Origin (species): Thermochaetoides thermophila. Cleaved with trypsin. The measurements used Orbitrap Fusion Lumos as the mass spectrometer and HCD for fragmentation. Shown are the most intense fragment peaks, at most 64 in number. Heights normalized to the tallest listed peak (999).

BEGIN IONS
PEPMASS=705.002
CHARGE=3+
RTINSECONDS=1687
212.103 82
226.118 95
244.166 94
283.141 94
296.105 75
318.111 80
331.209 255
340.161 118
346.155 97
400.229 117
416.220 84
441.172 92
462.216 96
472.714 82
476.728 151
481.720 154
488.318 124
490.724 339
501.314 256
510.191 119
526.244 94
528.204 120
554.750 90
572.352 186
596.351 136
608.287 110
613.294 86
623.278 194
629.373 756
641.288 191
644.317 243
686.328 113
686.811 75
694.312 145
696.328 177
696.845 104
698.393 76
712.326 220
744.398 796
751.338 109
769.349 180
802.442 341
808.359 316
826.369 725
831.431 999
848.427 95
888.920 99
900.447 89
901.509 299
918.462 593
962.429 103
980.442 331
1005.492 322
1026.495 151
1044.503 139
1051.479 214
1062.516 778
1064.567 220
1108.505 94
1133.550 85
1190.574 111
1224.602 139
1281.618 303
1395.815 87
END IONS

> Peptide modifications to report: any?
Yes. Reportable: deamidation on N17.

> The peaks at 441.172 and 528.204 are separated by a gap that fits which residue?
It works out to 87.032, which fits serine (S) (residue mass 87.032).

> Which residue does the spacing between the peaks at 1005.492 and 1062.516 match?
For a gap of 57.024, the match is glycine (G), with residue mass 57.021.

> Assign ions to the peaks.
331.209 -> y3 +GVR, 501.314 -> y5 +GI, 572.352 -> y6 +A, 629.373 -> y7 +G, 744.398 -> y8 +N[Deamidated], 831.431 -> y9 +S, 416.220 -> y9^2, 918.462 -> y10 +S, 1005.492 -> y11 +S, 1062.516 -> y12 +G, 1133.550 -> y13 +A, 1190.574 -> y14 +G, 644.317 -> y15^2 +P, 441.172 -> b4, 528.204 -> b5 +S, 641.288 -> b6 +L, 712.326 -> b7 +A, 769.349 -> b8 +G, 826.369 -> b9 +G, 462.216 -> b10^2 +P, 980.442 -> b11 +G, 490.724 -> b11^2, 1051.479 -> b12 +A, 526.244 -> b12^2, 1108.505 -> b13 +G, 554.750 -> b13^2, 900.447 -> y10-H2O, 1044.503 -> y12-H2O, 510.191 -> b5-H2O, 623.278 -> b6-H2O, 694.312 -> b7-H2O, 751.338 -> b8-H2O, 808.359 -> b9-H2O, 962.429 -> b11-H2O, 481.720 -> b11-H2O^2, 613.294 -> a6, 212.103 -> int(GGP), 226.118 -> int(PGA), 283.141 -> int(AGGP)

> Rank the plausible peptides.
ESSHSLAGGPGAGSSSN[Deamidated]GAGIGVR
ID confidence: very high, 99%

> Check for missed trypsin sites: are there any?
Missed sites: 0.

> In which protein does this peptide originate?
CSI2 protein (CTHT_0062210, G0SE29, Chaetomium thermophilum), residues 229 to 252.